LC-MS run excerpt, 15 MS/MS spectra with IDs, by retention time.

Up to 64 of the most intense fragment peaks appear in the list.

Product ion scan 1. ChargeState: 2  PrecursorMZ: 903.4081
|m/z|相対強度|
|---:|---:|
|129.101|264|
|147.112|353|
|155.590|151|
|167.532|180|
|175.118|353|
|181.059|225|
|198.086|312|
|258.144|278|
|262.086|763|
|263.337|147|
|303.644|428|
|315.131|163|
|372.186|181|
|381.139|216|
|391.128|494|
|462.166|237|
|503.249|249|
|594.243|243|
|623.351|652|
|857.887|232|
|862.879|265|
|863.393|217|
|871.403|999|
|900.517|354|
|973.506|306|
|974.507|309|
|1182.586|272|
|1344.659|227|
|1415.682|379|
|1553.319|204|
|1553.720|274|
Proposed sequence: M[Oxidation]NEAAEEDRQLNNQK, probability 90%
Assigned peaks: y1 at 147.11; y4 at 503.25; y7 at 900.52; y11 at 1344.66; y12 at 1415.68; b2 at 262.09; b3 at 391.13; b4 at 462.17; y1-H2O at 129.10; y2-NH3 at 258.14; y3-NH3 at 372.19; b2-CH4SO at 198.09; parent-CH4SO(2+) at 871.40; internal NEA at 315.13

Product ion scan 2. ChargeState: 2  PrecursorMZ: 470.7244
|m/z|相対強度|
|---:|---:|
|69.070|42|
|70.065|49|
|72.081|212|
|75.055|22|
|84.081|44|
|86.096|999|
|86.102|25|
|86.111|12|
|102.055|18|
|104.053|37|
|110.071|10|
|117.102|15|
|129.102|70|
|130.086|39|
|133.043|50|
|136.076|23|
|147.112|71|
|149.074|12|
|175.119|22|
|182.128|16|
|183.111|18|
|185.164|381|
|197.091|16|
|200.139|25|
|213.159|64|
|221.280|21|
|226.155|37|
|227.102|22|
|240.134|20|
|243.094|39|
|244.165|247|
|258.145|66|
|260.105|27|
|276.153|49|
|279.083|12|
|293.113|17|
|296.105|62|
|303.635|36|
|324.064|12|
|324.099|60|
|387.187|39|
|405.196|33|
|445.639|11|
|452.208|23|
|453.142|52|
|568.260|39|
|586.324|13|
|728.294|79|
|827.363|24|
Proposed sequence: IVC[Carbamidomethyl]YEEK, probability 99%
Assigned peaks: y1 at 147.11; y2 at 276.15; y3 at 405.20; y4 at 568.26; y5 at 728.29; y6 at 827.36; b2 at 213.16; y1-H2O at 129.10; y1-NH3 at 130.09; y2-H2O at 258.15; y3-H2O at 387.19; a2 at 185.16; internal VC[Carbamidomethyl] at 260.11; internal YE at 293.11; internal C[Carbamidomethyl]Y-CO at 296.11; internal C[Carbamidomethyl]Y at 324.10; internal C[Carbamidomethyl]YE at 453.14; imm. V at 72.08; imm. K-NH3 at 84.08; imm. L/I at 86.10; imm. E at 102.06; imm. C(cam) at 133.04; imm. Y at 136.08

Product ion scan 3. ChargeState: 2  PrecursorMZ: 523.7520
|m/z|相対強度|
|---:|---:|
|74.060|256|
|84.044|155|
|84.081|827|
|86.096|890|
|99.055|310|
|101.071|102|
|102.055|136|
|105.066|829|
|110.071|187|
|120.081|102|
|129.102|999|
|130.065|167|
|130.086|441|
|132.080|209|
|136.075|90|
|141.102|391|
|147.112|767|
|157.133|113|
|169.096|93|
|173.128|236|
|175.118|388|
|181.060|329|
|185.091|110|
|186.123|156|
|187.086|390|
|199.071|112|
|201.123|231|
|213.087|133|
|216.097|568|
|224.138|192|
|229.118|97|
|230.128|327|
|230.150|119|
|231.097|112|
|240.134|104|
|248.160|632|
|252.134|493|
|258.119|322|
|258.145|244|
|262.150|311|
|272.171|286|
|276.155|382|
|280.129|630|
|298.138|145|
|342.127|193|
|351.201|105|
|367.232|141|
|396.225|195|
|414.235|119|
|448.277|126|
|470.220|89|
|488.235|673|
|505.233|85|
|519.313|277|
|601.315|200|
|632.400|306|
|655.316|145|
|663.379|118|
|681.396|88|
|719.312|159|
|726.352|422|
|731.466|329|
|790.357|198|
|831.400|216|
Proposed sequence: SQTELPDEK, probability 99%
Assigned peaks: y1 at 147.11; y2 at 276.16; y4 at 488.24; y5 at 601.32; y7 at 831.40; b2 at 216.10; y1-H2O at 129.10; y1-NH3 at 130.09; y2-H2O at 258.15; y4-H2O at 470.22; b2-NH3 at 199.07; internal PDE at 342.13; imm. T at 74.06; imm. E-H2O at 84.04; imm. K-NH3 at 84.08; imm. L/I at 86.10; imm. Q at 101.07; imm. E at 102.06

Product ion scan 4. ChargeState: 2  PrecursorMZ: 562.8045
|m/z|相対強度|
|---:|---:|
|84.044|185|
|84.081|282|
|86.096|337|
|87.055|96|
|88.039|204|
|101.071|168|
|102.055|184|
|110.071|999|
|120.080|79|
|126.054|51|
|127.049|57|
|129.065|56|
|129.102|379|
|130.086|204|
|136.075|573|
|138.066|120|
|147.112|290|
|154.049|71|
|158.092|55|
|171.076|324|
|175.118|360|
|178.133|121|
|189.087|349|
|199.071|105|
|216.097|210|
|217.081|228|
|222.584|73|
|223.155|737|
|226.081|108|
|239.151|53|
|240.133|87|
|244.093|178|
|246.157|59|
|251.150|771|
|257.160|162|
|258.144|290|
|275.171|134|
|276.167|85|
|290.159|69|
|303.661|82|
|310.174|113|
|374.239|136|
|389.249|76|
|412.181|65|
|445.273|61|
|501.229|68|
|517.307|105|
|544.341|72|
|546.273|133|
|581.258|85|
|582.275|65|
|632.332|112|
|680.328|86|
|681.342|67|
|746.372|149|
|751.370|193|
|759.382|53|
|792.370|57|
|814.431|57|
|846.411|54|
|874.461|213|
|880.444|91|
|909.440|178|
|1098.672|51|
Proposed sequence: HLSAGDVAVQK, probability 99%
Assigned peaks: y1 at 147.11; y2 at 275.17; y3 at 374.24; y4 at 445.27; y5 at 544.34; y9 at 874.46; b2 at 251.15; b6 at 581.26; b7 at 680.33; b8 at 751.37; y1-H2O at 129.10; y1-NH3 at 130.09; y2-H2O at 257.16; y2-NH3 at 258.14; a2 at 223.16; internal AG at 129.07; internal SAG at 216.10; internal AGD at 244.09; imm. Q-NH3 at 84.04; imm. K-NH3 at 84.08; imm. L/I at 86.10; imm. D at 88.04; imm. Q at 101.07; imm. H at 110.07

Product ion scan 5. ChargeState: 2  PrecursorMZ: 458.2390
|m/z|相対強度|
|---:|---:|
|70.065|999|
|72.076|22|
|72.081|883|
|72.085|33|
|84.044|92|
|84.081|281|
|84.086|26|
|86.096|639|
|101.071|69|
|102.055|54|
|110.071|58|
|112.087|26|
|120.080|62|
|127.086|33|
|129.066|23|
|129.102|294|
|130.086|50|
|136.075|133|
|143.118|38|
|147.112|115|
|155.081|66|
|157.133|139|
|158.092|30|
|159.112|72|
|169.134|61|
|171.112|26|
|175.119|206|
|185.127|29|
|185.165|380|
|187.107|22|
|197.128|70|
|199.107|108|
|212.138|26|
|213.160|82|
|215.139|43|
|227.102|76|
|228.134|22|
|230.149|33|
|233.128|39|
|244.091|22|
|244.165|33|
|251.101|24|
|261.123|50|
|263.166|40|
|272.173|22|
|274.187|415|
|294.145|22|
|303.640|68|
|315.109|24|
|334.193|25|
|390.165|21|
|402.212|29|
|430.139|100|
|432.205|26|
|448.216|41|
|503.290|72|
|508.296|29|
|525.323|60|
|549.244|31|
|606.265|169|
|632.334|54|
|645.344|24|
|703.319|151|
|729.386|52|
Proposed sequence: LVPGC[Carbamidomethyl]DVR, probability 98%
Assigned peaks: y1 at 175.12; y2 at 274.19; y4 at 549.24; y5 at 606.27; y5(2+) at 303.64; y6 at 703.32; b2 at 213.16; y1-NH3 at 158.09; a2 at 185.17; internal PG-CO at 127.09; internal PG at 155.08; internal VP-CO at 169.13; internal VP at 197.13; internal PGC[Carbamidomethyl] at 315.11; internal PGC[Carbamidomethyl]D at 430.14; imm. P at 70.07; imm. V at 72.08; imm. L/I at 86.10; imm. R-NH3 at 112.09

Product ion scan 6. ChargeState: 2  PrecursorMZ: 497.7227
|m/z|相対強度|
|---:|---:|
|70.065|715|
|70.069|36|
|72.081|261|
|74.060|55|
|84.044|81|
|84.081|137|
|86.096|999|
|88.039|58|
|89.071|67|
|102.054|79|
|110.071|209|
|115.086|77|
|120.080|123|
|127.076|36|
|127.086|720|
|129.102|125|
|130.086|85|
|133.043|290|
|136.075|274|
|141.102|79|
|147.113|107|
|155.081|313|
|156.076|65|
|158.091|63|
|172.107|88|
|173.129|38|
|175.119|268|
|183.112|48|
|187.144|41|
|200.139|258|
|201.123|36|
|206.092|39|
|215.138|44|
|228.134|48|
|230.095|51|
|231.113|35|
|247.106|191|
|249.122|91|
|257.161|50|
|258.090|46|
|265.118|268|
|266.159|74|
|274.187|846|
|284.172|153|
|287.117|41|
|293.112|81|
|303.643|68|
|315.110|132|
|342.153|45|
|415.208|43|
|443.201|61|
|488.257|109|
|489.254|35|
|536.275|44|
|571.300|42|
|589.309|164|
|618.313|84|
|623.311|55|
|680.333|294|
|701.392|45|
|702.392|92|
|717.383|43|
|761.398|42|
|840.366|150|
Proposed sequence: GPC[Carbamidomethyl]GSFDVR, probability 99%
Assigned peaks: y1 at 175.12; y2 at 274.19; y4 at 536.28; y5 at 623.31; y6 at 680.33; y7 at 840.37; b2 at 155.08; b3 at 315.11; y1-NH3 at 158.09; y2-NH3 at 257.16; y5-NH3(2+) at 303.64; a2 at 127.09; a3 at 287.12; internal PC[Carbamidomethyl]-CO at 230.10; internal PC[Carbamidomethyl] at 258.09; imm. P at 70.07; imm. V at 72.08; imm. D at 88.04; imm. F at 120.08; imm. C(cam) at 133.04

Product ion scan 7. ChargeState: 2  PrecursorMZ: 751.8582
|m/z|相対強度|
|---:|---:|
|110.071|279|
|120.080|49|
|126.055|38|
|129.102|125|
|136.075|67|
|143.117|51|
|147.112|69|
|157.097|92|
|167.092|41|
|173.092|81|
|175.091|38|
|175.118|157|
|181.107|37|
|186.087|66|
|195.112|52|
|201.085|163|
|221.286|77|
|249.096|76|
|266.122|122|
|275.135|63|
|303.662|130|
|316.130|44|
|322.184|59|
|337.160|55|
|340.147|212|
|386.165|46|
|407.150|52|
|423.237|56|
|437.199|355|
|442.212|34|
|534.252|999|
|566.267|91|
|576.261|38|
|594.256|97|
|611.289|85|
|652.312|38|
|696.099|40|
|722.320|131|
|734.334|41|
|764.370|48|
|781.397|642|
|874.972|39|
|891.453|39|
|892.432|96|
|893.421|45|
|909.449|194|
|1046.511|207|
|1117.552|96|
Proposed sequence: AEGQAHQPNFTFR, probability 99%
Assigned peaks: y1 at 175.12; y2 at 322.18; y3 at 423.24; y6 at 781.40; y7 at 909.45; y8 at 1046.51; y9 at 1117.55; b2 at 201.09; b4 at 386.17; b6 at 594.26; b7 at 722.32; y6-NH3 at 764.37; y7-H2O at 891.45; y7-NH3 at 892.43; b6-H2O at 576.26; a2 at 173.09; a6 at 566.27; internal GQ at 186.09; internal HQ at 266.12; internal QAH at 337.16; imm. H at 110.07; imm. F at 120.08

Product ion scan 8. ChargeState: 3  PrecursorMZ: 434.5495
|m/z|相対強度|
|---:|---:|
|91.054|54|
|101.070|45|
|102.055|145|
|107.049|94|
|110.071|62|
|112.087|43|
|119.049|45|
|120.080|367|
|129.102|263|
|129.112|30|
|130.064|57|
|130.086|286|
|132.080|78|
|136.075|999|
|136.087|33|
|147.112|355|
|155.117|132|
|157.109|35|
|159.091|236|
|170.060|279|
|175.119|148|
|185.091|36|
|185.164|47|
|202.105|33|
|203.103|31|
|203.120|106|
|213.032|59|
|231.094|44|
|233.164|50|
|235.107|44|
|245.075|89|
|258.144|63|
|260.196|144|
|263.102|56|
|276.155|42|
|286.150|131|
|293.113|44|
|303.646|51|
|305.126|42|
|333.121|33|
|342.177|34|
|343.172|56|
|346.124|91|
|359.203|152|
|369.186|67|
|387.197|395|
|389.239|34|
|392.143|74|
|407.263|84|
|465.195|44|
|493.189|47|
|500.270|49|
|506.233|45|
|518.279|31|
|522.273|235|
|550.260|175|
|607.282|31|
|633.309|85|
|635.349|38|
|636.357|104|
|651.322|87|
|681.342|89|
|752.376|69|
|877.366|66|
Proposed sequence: RETYTEDFIK, probability 99%
Assigned peaks: y1 at 147.11; y2 at 260.20; y3 at 407.26; y6 at 752.38; b2 at 286.15; b3 at 387.20; b4 at 550.26; y1-H2O at 129.10; y1-NH3 at 130.09; b3-H2O at 369.19; b7-H2O at 877.37; a1 at 129.11; a3 at 359.20; parent(2+) at 651.32; internal ET-CO at 203.10; internal ET at 231.09; internal DF-CO at 235.11; internal ED at 245.08; internal DF at 263.10; internal TED at 346.12; internal EDF at 392.14; internal TEDF at 493.19; imm. E at 102.06; imm. R-NH3 at 112.09; imm. F at 120.08; imm. Y at 136.08

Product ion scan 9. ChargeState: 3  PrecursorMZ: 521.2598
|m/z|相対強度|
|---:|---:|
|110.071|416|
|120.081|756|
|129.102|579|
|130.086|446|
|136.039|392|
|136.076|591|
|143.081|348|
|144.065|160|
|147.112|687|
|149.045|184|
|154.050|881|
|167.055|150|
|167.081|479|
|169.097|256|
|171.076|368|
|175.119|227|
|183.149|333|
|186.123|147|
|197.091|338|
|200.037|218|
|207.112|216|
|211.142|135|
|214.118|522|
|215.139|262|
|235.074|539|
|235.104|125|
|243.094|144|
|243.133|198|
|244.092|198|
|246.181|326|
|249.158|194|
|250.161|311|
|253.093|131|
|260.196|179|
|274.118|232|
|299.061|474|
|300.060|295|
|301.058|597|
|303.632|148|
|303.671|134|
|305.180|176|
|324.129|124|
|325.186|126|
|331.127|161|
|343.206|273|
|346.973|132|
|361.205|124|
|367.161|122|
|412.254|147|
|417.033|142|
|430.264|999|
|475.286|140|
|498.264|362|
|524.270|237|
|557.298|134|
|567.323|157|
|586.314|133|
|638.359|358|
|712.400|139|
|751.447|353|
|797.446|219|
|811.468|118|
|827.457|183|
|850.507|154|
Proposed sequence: SM[Oxidation]FSDQVLAHPSVK, probability 99%
Assigned peaks: y1 at 147.11; y2 at 246.18; y4 at 430.26; y5 at 567.32; y6 at 638.36; y7 at 751.45; y8 at 850.51; b2 at 235.07; y1-H2O at 129.10; y1-NH3 at 130.09; y4-H2O at 412.25; b2-CH4SO at 171.08; imm. H at 110.07; imm. F at 120.08

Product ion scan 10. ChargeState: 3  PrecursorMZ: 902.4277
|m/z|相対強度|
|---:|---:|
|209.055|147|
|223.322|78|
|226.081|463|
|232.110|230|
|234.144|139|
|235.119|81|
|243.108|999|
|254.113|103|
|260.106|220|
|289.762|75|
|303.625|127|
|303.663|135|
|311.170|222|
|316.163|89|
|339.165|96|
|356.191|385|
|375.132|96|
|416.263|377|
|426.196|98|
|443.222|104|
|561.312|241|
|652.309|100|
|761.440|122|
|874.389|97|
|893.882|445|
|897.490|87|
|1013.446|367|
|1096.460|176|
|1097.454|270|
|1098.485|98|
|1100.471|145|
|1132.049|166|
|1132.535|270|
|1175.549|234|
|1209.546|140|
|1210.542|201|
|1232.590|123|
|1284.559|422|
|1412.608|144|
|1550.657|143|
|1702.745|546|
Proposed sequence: NQLSPVNIHPSYAPSSPSSSNSGSYK, probability 90%
Assigned peaks: y10 at 1013.45; y11 at 1100.47; y13 at 1284.56; y17 at 1702.75; y23(2+) at 1175.55; b2 at 243.11; b3 at 356.19; b4 at 443.22; b2-NH3 at 226.08; b3-NH3 at 339.17; b4-NH3 at 426.20; internal HP at 235.12; internal PVN at 311.17; internal PVNIH at 561.31

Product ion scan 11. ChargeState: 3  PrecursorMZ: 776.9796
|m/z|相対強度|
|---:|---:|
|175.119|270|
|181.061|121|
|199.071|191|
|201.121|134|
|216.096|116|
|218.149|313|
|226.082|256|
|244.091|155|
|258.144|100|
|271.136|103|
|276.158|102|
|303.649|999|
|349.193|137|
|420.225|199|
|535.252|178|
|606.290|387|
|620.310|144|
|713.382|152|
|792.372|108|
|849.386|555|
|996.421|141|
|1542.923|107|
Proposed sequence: ENENDGESSVGTNM[Oxidation]GWADAMAK, probability 90%
Assigned peaks: y2 at 218.15; y3 at 349.19; y4 at 420.23; y5 at 535.25; y6 at 606.29; y6(2+) at 303.65; y7 at 792.37; y8 at 849.39; y9 at 996.42; b2 at 244.09; y2-NH3 at 201.12; b2-H2O at 226.08; a2 at 216.10; internal VGT at 258.14

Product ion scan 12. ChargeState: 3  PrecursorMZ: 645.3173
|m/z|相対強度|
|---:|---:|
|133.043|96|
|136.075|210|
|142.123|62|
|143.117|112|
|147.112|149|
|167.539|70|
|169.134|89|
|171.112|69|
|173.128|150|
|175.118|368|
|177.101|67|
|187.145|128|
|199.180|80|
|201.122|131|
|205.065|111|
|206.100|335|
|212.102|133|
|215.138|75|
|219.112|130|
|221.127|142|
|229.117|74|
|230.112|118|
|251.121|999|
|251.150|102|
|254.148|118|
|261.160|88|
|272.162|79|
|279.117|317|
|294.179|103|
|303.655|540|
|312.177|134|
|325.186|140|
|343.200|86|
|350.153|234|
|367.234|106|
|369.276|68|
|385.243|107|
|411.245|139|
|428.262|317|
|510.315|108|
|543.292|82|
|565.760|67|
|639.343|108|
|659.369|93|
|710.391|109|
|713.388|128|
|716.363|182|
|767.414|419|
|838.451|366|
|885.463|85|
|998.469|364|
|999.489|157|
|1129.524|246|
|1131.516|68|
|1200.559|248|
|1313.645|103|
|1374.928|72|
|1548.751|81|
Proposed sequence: MFAASLLAMC[Carbamidomethyl]AGAEVVHR, probability 99%
Assigned peaks: y1 at 175.12; y2 at 312.18; y3 at 411.25; y4 at 510.32; y6 at 710.39; y7 at 767.41; y8 at 838.45; y10 at 1129.52; y11 at 1200.56; y12 at 1313.65; b2 at 279.12; b3 at 350.15; a2 at 251.12; internal SL-CO at 173.13; internal SL at 201.12; internal AAS-H2O at 212.10; internal FA at 219.11; internal EV at 229.12; internal AAS at 230.11; internal ASL-H2O at 254.15; internal ASL at 272.16; internal AASL at 343.20; internal ASLL at 385.24; imm. C(cam) at 133.04

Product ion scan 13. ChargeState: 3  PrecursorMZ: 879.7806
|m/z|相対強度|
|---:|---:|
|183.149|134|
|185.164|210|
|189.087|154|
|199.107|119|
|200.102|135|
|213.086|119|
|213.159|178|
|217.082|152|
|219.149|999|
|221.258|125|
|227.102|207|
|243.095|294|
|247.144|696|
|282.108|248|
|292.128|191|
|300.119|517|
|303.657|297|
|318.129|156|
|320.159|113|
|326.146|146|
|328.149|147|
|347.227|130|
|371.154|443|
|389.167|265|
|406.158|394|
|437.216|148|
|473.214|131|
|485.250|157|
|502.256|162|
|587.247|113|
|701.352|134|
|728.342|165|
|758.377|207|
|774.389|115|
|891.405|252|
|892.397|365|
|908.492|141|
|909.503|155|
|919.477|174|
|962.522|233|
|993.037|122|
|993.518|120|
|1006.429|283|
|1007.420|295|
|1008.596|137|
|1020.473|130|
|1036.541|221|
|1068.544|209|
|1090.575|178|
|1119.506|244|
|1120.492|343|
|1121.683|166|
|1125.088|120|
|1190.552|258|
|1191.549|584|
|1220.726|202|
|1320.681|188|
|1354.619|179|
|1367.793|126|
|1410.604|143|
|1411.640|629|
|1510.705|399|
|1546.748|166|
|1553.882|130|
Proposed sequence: DTTALSFFHM[Oxidation]LNGAALRGEIETVK, probability 90%
Assigned peaks: y3 at 347.23; y19(2+) at 1068.54; y20(2+) at 1125.09; b2 at 217.08; b3 at 318.13; b4 at 389.17; b5 at 502.26; b9 at 1020.47; y19-CH4SO(2+) at 1036.54; b3-H2O at 300.12; b4-H2O at 371.15; a2 at 189.09
Probably co-isolated: FVVGYALDYNEYFR, charge 2, m/z 878.42; its peaks: b2 at 247.14; y3 at 485.25; y7 at 1006.43; y8 at 1119.51; y9 at 1190.55

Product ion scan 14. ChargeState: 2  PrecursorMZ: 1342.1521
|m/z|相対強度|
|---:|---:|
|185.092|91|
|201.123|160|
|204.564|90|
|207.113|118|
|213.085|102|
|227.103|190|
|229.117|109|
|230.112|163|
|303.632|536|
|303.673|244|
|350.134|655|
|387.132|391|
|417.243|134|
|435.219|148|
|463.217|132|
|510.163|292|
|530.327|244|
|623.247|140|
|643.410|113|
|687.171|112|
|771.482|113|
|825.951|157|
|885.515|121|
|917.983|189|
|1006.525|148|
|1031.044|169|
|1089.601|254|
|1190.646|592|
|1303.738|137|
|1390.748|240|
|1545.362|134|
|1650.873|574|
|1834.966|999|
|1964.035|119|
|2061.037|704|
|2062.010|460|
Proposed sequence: YADIC[Carbamidomethyl]PEPSPYSITGFNQILLER, probability 99%
Assigned peaks: y3 at 417.24; y4 at 530.33; y5 at 643.41; y6 at 771.48; y7 at 885.52; y9 at 1089.60; y10 at 1190.65; y11 at 1303.74; y12 at 1390.75; y14 at 1650.87; y14(2+) at 825.95; y16 at 1834.97; y16(2+) at 917.98; y17 at 1964.04; y18 at 2061.04; y18(2+) at 1031.04; b3 at 350.13; b4 at 463.22; b5 at 623.25; a2 at 207.11; a4 at 435.22; internal PS at 185.09; internal SI at 201.12; internal PE at 227.10; internal DI at 229.12; internal C[Carbamidomethyl]PE at 387.13

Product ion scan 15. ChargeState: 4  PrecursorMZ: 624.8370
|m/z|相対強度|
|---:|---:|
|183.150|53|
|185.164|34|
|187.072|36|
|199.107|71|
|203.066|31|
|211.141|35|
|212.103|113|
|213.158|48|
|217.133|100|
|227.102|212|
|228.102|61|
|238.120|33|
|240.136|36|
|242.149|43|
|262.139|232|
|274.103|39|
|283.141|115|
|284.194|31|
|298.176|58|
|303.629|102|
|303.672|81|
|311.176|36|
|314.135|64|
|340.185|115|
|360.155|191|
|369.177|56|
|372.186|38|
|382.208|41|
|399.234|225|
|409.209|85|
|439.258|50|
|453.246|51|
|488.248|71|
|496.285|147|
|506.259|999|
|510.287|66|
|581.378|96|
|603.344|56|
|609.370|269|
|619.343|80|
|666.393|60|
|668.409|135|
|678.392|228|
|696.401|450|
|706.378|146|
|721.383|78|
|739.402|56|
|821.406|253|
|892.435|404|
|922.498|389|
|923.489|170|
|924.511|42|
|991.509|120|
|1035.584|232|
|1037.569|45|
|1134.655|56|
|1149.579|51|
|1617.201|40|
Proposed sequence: RIEPLSPELVAAASAVADSLPFDK, probability 99%
Assigned peaks: y2 at 262.14; y3 at 409.21; y4 at 506.26; y5 at 619.34; y6 at 706.38; y7 at 821.41; y8 at 892.44; y9 at 991.51; y11 at 1149.58; b3 at 399.23; b4 at 496.29; b5 at 609.37; b6 at 696.40; b8 at 922.50; b9 at 1035.58; b10 at 1134.66; b11(2+) at 603.34; y4-H2O at 488.25; b3-NH3 at 382.21; b4-NH3(2+) at 240.14; b6-H2O at 678.39; b8-NH3(2+) at 453.25; a5 at 581.38; a6 at 668.41; internal LV-CO at 185.16; internal AD at 187.07; internal EP-CO at 199.11; internal DS at 203.07; internal LV at 213.16; internal EP at 227.10; internal VAA at 242.15; internal ADS at 274.10; internal LVA at 284.19; internal PLS at 298.18; internal SPE at 314.14; internal IEP at 340.19; internal PFD at 360.16; internal PELVA at 510.29

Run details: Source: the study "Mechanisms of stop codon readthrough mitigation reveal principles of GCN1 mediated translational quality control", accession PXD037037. Species listed for the study: Caenorhabditis elegans and Homo sapiens. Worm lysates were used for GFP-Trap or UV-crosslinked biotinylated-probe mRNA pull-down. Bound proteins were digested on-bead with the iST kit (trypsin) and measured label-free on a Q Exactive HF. The digesting enzyme was trypsin. Which instrument and fragmentation? Q Exactive HF and HCD.